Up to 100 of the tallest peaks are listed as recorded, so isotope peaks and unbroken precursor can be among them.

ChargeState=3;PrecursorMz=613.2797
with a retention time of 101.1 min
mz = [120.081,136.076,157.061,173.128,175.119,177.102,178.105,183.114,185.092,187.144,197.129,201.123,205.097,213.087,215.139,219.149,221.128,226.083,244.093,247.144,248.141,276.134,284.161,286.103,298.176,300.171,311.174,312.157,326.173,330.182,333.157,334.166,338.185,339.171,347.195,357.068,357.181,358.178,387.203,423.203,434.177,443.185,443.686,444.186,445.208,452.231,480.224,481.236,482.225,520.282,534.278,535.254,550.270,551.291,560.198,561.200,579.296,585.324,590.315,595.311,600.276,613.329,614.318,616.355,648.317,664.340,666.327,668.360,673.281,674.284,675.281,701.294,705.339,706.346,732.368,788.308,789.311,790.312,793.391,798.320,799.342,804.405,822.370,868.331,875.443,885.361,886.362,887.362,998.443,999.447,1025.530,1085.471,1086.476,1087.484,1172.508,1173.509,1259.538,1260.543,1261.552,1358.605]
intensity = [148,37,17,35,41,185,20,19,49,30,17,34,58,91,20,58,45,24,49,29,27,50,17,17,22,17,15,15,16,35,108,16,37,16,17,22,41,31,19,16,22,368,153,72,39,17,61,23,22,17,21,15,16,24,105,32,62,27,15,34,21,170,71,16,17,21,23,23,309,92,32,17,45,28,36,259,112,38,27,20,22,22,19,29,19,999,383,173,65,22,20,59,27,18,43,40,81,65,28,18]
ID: GFQFVSSSLPDIC(cys)YR 0.90
Calculated monoisotopic mass: 1836.8175 Da; Precursor mass error: -0.1 ppm; Explained intensity: 79%; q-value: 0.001; From protein: CCHC-type zinc finger nucleic acid binding protein (CNBP, P62633); Position in protein: 42-56; Precursor neutral mass: 1836.817 Da
Explained peaks: 885.361 is y6; 886.362 is y6+i; 443.185 is y6^2; 673.281 is y4; 788.308 is y5; 177.102 is a2; 887.362 is y6+2i; 443.686 is y6^2+i; 120.081 is imm(F); 789.311 is y5+i; 333.157 is b3; 560.198 is y3; 674.284 is y4+i; 213.087 is int. PD; 1259.538 is y10; 444.186 is y6^2+2i; 998.443 is y7; 1260.543 is y10+i; 579.296 is b5; 480.224 is b4; 1085.471 is y8; 205.097 is b2; 219.149 is int. FV-28; 276.134 is int. FQ; 185.092 is int. PD-28; 1172.508 is y9; 175.119 is y1; 1173.509 is y9+i; 790.312 is y5+2i; 136.076 is imm(Y); 338.185 is y2; 173.128 is int. SL-28; 201.123 is int. SL; 561.200 is y3+i; 675.281 is y4+2i; 868.331 is y6-17; 247.144 is int. FV; 1261.552 is y10+2i; 1086.476 is y8+i; 248.141 is int. FQ-28; 666.327 is b6; 434.177 is y6-18^2; 298.176 is int. SLP; 999.447 is y7+i; 178.105 is a2+i; 183.114 is int. SL-18; 822.370 is b8-18; 1358.605 is y11; 1087.484 is y8+2i; 648.317 is b6-18; 452.231 is a4; 326.173 is int. LPD; 423.203 is int. FQF

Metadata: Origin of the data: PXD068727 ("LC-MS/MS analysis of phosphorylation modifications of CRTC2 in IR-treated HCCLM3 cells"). Sample: Homo sapiens. The peptides come from proteins digested with trypsin. Fragmentation was carried out by HCD, with Orbitrap Eclipse as the instrument.